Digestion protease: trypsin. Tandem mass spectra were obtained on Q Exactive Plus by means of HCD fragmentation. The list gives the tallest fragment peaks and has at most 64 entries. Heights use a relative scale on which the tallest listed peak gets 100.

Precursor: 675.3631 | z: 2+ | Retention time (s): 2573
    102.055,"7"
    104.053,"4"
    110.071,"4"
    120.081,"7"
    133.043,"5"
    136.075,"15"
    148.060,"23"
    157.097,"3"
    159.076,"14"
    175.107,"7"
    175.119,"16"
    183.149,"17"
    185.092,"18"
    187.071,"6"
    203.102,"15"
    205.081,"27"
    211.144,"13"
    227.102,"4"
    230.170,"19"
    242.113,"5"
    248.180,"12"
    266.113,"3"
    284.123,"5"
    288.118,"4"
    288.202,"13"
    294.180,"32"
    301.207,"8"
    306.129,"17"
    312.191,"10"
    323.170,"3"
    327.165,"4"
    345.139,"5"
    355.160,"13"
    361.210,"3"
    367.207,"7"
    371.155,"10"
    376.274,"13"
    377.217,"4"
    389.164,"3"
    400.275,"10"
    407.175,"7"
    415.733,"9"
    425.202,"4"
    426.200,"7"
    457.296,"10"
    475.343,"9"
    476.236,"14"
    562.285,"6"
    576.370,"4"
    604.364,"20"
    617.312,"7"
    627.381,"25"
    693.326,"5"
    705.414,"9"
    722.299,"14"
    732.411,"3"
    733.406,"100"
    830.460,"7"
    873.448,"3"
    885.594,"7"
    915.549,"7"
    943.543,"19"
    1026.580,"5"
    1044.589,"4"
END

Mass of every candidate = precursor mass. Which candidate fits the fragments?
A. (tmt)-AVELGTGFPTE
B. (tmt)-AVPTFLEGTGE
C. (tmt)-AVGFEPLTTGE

C

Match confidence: very strong
Fragment ions:
E immonium: 102.055
F immonium: 120.081
y1: 148.060
y2-18: 187.071
y2: 205.081
tag ion: 230.170
y3-18: 288.118
int(PLT-18): 294.180
b1: 301.207
y3: 306.129
int(PLT): 312.191
y4-18: 389.164
b2: 400.275
y4: 407.175
b3: 457.296
a4: 576.370
b4: 604.364
y6: 617.312
a5: 705.414
b5: 733.406
b6: 830.460
a7: 915.549
b7: 943.543
b8-18: 1026.580
b8: 1044.589